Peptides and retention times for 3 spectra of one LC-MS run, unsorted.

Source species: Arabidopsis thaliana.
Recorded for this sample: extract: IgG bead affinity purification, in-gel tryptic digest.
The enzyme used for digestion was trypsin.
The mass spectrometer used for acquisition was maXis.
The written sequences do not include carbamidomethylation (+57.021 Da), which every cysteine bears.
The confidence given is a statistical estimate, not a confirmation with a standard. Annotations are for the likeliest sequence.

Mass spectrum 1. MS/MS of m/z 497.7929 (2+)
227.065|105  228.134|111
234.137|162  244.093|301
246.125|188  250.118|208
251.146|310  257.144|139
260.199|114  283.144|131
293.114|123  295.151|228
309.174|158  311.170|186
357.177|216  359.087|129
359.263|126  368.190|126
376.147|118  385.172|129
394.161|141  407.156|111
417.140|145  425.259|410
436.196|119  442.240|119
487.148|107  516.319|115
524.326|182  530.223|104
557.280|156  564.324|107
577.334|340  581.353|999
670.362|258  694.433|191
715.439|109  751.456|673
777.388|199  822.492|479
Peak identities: 228.13 -> int GLG, 283.14 -> b(4)-H2O+, 295.15 -> y(2)-NH3+, 425.26 -> y(3)+, 524.33 -> y(4)+, 564.32 -> y(5)-NH3+, 581.35 -> y(5)+, 694.43 -> y(6)+, 751.46 -> y(7)+, 822.49 -> y(8)+
Suggested sequence: ATAGLGVIHR, 99%
tR = 33.7 min

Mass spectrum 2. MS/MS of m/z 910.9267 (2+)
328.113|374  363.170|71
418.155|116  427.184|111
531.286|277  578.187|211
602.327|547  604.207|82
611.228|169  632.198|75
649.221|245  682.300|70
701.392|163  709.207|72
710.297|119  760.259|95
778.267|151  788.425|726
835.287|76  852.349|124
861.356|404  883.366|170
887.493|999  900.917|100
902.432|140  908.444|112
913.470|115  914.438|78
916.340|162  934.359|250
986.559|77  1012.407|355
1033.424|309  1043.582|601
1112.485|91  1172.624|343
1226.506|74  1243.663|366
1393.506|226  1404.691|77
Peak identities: 418.16 -> b(4)+, 531.29 -> y(5)+, 578.19 -> b(5)+, 602.33 -> y(6)+, 632.20 -> b(6)-NH3+, 649.22 -> b(6)+, 701.39 -> y(7)+, 760.26 -> b(7)-H2O+, 778.27 -> b(7)+, 788.43 -> y(8)+, 835.29 -> b(8)+, 887.49 -> y(9)+, 916.34 -> b(9)-H2O+, 934.36 -> b(9)+, 986.56 -> y(10)+, 1033.42 -> b(10)+, 1043.58 -> y(11)+, 1172.62 -> y(12)+, 1243.66 -> y(13)+
Suggested sequence: SSDQCAEGVVSVAGDALR, 99%
tR = 45.2 min

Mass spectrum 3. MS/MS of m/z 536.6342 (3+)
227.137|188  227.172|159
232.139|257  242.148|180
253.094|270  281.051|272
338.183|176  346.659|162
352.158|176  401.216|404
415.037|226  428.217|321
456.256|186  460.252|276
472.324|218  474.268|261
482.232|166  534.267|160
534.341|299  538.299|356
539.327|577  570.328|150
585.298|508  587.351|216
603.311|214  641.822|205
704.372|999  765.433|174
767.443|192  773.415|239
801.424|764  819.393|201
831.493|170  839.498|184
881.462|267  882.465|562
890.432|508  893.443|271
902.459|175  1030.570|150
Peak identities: 227.17 -> b(2)+, 232.14 -> y(2)+, 401.22 -> y(7)++, 456.26 -> y(8)-H2O++, 460.25 -> y(4)+, 482.23 -> int HDTK, 641.82 -> y(11)++, 704.37 -> y(6)+, 801.42 -> y(7)+, 1030.57 -> y(9)+
Suggested sequence: LLVHDTKPPFLDGR, 99%
tR = 43.0 min